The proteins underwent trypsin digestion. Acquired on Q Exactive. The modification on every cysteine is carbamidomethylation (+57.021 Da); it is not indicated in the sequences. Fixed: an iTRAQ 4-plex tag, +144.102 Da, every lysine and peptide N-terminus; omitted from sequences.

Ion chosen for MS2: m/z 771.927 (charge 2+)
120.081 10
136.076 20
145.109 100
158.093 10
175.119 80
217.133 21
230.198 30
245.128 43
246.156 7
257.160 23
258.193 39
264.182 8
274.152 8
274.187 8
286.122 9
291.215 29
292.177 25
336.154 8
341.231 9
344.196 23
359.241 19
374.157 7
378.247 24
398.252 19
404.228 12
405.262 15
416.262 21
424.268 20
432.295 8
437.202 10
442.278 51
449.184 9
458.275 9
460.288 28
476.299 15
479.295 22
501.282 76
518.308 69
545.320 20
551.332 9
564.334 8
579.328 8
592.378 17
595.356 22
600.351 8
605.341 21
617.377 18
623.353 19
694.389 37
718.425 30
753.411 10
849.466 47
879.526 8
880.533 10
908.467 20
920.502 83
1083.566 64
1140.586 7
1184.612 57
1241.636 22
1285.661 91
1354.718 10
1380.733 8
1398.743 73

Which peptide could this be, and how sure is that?
LTTYAMTVPFVR
Confidence: very high, 99%

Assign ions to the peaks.
120.081	F immonium
136.076	Y immonium
145.109	intact tag
158.093	y1-NH3
175.119	y1
217.133	internal PF-CO
230.198	a1
245.128	internal PF
257.160	y2-NH3
258.193	b1
274.187	y2
336.154	internal TYA
341.231	b2-H2O
344.196	internal VPF
359.241	b2
404.228	y3-NH3
432.295	a3
437.202	internal TTYA
442.278	b3-H2O
460.288	b3
501.282	y4-NH3
518.308	y4
595.356	a4
600.351	y5-NH3
605.341	b4-H2O
617.377	y5
623.353	b4
694.389	b5
718.425	y6
849.466	y7
908.467	b7-H2O
920.502	y8
1083.566	y9
1184.612	y10
1285.661	y11

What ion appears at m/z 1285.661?
m/z 1285.661 is identified as y11, representing the last 11 residues (TTYAMTVPFVR), charge 1+.

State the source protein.
Trifunctional enzyme subunit alpha, mitochondrial (Hadha, Q8BMS1), residues 268 to 279.

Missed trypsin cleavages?
Missed sites: 0.